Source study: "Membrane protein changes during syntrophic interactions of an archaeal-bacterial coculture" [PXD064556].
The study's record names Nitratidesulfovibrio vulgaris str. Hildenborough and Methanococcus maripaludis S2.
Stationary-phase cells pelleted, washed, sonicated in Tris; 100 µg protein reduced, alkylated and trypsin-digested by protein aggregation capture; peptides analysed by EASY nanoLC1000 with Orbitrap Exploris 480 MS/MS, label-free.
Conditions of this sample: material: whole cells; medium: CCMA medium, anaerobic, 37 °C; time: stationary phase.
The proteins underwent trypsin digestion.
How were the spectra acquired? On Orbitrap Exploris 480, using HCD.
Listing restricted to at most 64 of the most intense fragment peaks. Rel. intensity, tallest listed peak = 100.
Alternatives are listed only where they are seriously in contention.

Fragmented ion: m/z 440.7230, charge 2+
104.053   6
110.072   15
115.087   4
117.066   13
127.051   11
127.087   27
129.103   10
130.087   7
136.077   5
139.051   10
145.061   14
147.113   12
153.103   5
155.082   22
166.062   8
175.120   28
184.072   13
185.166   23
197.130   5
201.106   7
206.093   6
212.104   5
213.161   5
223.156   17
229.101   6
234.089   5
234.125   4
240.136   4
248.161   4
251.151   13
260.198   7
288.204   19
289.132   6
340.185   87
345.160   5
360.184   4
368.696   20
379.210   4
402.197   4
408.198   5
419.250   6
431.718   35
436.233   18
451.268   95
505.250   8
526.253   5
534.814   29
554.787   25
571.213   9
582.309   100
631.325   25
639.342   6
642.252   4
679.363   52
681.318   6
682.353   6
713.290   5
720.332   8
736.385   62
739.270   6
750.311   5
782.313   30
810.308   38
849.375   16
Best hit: GSGPMYLR 0.99
Molecular formula: C38H61N11O11S
Calculated mass: 879.4273 Da
Error: +4.7 ppm
Share of listed intensity explained: 60%
Bonds covered: 6 of 7
Source protein: DNA-binding protein, putative (DVU_0682, Q72E96)
Residues: 95-102
Assigned peaks:
  104.053 imm. M
  117.066 a2
  127.051 b2-H2O
  127.087 internal GP-CO
  136.077 imm. Y
  145.061 b2
  155.082 internal GP
  175.120 y1
  184.072 b3-H2O
  201.106 internal PM-CO
  229.101 internal PM
  288.204 y2
  340.185 y5 2+
  360.184 y6-NH3 2+
  368.696 y6 2+
  408.198 internal MYL
  431.718 prec-H2O 2+
  451.268 y3
  505.250 internal PMYL
  582.309 y4
  679.363 y5
  736.385 y6